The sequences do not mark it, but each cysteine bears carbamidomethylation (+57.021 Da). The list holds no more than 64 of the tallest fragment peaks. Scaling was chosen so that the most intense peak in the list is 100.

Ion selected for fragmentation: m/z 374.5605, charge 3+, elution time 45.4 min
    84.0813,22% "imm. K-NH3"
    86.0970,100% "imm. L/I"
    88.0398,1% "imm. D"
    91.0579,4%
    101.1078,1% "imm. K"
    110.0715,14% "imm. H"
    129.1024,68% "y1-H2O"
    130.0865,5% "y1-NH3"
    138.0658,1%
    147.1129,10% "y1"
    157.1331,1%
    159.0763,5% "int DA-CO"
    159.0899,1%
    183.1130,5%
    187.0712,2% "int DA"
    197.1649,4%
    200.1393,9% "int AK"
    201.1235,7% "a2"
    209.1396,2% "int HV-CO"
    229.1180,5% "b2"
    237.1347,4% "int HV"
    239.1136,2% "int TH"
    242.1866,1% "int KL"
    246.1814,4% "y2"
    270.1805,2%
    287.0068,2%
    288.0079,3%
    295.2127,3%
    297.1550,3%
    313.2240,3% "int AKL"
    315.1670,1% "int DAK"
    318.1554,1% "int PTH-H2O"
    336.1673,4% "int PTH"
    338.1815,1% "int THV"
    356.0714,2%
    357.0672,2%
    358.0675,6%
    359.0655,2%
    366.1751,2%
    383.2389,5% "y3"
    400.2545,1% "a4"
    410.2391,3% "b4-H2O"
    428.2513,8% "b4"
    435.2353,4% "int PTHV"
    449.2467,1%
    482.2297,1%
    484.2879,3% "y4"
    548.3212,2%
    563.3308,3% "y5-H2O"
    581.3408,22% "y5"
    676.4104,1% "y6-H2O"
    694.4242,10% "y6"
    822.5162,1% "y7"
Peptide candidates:
- LDAKLPTHVK [99%]
Mods: none
Monoisotopic mass: 1120.6604 Da
Explained intensity: 88%
Source protein: Uncharacterized protein (LtaPh_3618400, A0A640KW77)
Position in protein: 416-425
Species: Leishmania tarentolae
Precursor neutral mass: 1120.660 Da
Order taken from the database: L1-D2

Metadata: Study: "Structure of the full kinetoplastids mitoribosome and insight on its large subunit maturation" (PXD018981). The study covers Leishmania tarentolae and Trypanosoma cruzi cruzi. Cryo-EM study of mitoribosomes purified from the kinetoplastid parasites Leishmania tarentolae and Trypanosoma cruzi. Proteomics of the purified mitoribosome samples identifies their protein composition. The two species are analysed separately, without a treatment comparison. The peptides come from proteins digested with trypsin. Instrument | Q Exactive.